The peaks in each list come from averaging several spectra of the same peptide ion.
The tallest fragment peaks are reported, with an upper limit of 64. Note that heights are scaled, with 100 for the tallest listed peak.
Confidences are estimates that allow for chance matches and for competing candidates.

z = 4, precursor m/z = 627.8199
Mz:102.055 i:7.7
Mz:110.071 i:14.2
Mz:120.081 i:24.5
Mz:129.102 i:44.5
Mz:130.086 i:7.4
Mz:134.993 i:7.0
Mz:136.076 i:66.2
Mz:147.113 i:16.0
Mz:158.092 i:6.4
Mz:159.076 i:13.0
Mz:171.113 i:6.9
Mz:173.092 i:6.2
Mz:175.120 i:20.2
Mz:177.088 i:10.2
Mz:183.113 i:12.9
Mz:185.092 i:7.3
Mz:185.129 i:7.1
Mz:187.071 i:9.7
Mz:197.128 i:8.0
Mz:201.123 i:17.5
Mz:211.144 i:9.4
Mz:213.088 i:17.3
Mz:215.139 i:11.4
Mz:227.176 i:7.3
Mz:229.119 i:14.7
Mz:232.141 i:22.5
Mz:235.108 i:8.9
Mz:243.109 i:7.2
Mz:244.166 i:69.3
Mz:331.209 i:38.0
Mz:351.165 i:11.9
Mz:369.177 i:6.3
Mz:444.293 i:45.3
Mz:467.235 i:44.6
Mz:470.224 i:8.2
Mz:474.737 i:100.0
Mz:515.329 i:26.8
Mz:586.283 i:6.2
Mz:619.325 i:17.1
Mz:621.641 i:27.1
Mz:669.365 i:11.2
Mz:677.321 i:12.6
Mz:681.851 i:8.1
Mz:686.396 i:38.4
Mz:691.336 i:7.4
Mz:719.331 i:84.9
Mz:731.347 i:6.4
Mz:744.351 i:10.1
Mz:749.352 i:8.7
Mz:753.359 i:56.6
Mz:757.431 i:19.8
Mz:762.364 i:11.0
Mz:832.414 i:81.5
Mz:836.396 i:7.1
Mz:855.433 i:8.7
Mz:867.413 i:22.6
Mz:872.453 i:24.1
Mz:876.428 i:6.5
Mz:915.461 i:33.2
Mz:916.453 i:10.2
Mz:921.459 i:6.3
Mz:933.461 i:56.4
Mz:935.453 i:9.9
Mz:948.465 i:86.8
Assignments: 136.076: Imm-Y, 158.092: y1-NH3, 175.120: y1, 185.092: b3-H2O^2+, 232.141: y2, 243.109: int(AGN), 331.209: y3, 369.177: b3-H2O, 444.293: y4, 515.329: y5, 669.365: y7-NH3, 686.396: y7, 753.359: b14-H2O^2+, 757.431: y8, 762.364: b14^2+, 855.433: y9-NH3, 872.453: y9, 876.428: b16^2+
Best candidate: [+42.0106]-TDKTSLSYKDAGVDIDAGNALVGR (high, 90%)
Mods: acetylation on the N-terminus
Elemental formula: C106H174N30O40

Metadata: The biological source of the sample is Escherichia coli. The experiment used HCD for fragmentation.